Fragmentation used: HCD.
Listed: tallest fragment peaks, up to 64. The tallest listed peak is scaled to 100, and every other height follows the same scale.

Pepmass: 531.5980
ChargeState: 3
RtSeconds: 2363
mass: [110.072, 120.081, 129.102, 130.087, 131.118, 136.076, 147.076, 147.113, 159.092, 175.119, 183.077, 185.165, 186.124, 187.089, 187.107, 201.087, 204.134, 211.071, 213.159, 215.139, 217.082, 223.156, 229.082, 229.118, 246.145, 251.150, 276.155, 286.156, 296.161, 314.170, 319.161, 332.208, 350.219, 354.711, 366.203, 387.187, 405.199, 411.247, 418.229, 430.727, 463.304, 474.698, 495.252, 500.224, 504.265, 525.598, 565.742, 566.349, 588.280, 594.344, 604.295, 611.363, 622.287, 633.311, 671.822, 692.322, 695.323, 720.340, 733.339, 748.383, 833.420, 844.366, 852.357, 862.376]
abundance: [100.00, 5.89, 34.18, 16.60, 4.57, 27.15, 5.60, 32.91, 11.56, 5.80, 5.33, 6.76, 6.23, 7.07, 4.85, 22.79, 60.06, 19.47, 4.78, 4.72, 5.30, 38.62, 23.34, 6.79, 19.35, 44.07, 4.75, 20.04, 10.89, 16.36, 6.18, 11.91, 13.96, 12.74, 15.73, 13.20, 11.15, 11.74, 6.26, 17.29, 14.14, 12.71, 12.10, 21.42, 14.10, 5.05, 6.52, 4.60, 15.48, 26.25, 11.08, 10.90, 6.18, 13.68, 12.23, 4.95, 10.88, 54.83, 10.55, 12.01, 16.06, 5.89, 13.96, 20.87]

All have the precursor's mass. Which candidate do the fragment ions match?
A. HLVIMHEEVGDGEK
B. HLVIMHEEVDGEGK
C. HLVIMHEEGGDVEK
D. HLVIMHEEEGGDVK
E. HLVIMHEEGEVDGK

E
The b and y ions that match come to 16 for A, 17 for B, 16 for C, 17 for D and 20 for E.

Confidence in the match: near certain
Peaks accounted for:
immonium H: 110.07
y1-H2O: 129.10
y1-NH3: 130.09
y1: 147.11
internal-LV-CO: 185.17
y2-H2O: 186.12
y2-NH3: 187.11
y2: 204.13
internal-LV: 213.16
a2: 223.16
internal-EV: 229.12
b2: 251.15
y3: 319.16
b3-H2O: 332.21
b3: 350.22
b6++: 366.20
y4: 418.23
b7++: 430.73
b4: 463.30
b8++: 495.25
y9++: 500.22
precursor-H2O+++: 525.60
y10++: 565.74
a5: 566.35
b10++: 588.28
b5: 594.34
y6: 604.30
y11++: 622.29
y12++: 671.82
b12++: 695.32
y7: 733.34
y8-H2O: 844.37
y8: 862.38